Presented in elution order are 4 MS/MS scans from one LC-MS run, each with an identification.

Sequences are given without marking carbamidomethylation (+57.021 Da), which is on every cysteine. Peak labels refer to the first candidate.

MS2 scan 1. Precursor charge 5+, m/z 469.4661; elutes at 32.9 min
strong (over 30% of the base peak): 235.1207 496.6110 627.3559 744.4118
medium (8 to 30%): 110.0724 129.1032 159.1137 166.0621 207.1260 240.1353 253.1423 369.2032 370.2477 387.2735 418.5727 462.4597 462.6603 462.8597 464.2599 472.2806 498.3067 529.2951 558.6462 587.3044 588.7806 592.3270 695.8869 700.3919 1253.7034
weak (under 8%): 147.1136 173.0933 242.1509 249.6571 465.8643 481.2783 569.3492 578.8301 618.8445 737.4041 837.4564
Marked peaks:
- y1+, 147.11
- y9++, 529.30
- y10++, 578.83
- y11+, 1253.70
- y11++, 627.36
- y11+++, 418.57
- y12++, 695.89
- y12+++, 464.26
- y13++, 744.41
- y13+++, 496.61
- y15++, 837.46
- y15+++, 558.65
- y16+++, 592.33
- b3+, 370.25
- b4+, 498.31
- b4++, 249.66
- b5+, 569.35
- y1-H2O+, 129.10
- y11-NH3++, 618.84
- b2-NH3+, 240.14
- b4-NH3+, 481.28
- precursor-H2O^5, 465.86
- int AT, 173.09
- int PH-CO, 207.13
- int PH, 235.12
- int QL, 242.15
- immonium H, 110.07
Peptide call: KQLQATSVPHPVSRPLNNTQK, probability 99%
Theoretical neutral mass: 2342.2819 Da
Bond coverage: 10 of 20

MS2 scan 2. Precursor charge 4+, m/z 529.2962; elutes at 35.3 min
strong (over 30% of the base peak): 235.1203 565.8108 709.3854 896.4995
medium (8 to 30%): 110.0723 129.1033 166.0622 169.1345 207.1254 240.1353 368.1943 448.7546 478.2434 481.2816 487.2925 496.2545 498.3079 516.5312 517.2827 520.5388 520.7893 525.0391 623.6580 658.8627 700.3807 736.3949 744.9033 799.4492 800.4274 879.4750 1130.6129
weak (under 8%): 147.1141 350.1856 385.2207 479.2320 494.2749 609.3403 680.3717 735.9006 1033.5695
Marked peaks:
- y6+, 700.38
- y7+, 799.45
- y8+, 896.50
- y8++, 448.75
- y9+, 1033.57
- y9++, 517.28
- y10+, 1130.61
- y10++, 565.81
- y12++, 658.86
- y13++, 709.39
- y14++, 744.90
- b3+, 385.22
- b4+, 498.31
- y8-NH3+, 879.48
- y14-H2O++, 735.90
- y14-NH3++, 736.39
- y15-NH3++, 800.43
- b2-NH3+, 240.14
- b3-NH3+, 368.19
- b4-NH3+, 481.28
- b5-NH3+, 609.34
- b6-NH3+, 680.37
- precursor-NH3++++, 525.04
- int PH-CO, 207.13
- int PH, 235.12
- immonium H, 110.07
Peptide call: QKQLQATSVPHPVSRPLNN, probability 99%
Theoretical neutral mass: 2113.1392 Da
Bond coverage: 10 of 18

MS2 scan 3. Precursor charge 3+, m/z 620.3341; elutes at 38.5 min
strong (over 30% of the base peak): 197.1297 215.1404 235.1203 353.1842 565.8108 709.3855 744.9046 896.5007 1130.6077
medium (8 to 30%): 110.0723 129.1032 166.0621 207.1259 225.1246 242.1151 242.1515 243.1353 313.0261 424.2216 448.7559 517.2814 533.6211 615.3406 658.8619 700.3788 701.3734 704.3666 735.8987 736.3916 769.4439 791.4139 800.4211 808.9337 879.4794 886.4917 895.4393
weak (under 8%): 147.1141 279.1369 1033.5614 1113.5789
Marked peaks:
- y6+, 700.38
- y8+, 896.50
- y8++, 448.76
- y9+, 1033.56
- y9++, 517.28
- y10+, 1130.61
- y10++, 565.81
- y11++, 615.34
- y12++, 658.86
- y13++, 709.39
- y14++, 744.90
- y15++, 808.93
- b2+, 243.14
- y8-NH3+, 879.48
- y10-NH3+, 1113.58
- y14-H2O++, 735.90
- y14-NH3++, 736.39
- y15-NH3++, 800.42
- b2-H2O+, 225.12
- b3-H2O+, 353.18
- b4-H2O+, 424.22
- a2+, 215.14
- int VP, 197.13
- int PH-CO, 207.13
- int PH, 235.12
- int LQ, 242.15
- immonium H, 110.07
Peptide call: Q(deam)LQATSVPHPVSRPLNN, probability 98%
Theoretical neutral mass: 1857.9697 Da
Bond coverage: 9 of 16

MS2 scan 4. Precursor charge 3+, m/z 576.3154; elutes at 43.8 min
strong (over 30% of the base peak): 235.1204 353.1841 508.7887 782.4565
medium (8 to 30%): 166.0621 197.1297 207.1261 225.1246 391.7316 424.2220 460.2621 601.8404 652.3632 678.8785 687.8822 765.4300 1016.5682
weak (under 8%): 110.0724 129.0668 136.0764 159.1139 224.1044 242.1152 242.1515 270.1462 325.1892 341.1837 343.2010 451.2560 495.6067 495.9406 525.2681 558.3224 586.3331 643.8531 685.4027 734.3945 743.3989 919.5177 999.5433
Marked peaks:
- y3+, 343.20
- y5+, 586.33
- y6+, 685.40
- y7+, 782.46
- y7++, 391.73
- y8+, 919.52
- y8++, 460.26
- y9+, 1016.57
- y9++, 508.79
- y10++, 558.32
- y11++, 601.84
- y12++, 652.36
- y13++, 687.88
- b2+, 225.12
- b3+, 353.18
- b4+, 424.22
- b5+, 525.27
- y7-NH3+, 765.43
- y8-H2O++, 451.26
- y9-NH3+, 999.54
- y12-NH3++, 643.85
- y13-H2O++, 678.88
- y14-NH3++, 743.40
- a2+, 197.13
- a3+, 325.19
- int PH-CO, 207.13
- int PH, 235.12
- int LQ, 242.15
- immonium H, 110.07
Peptide call: (pyro)-QLQATSVPHPVSRPLN, probability 99%
Theoretical neutral mass: 1725.9162 Da
Bond coverage: 11 of 15

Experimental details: Taxon: Homo sapiens. Tandem mass spectra were obtained by HCD.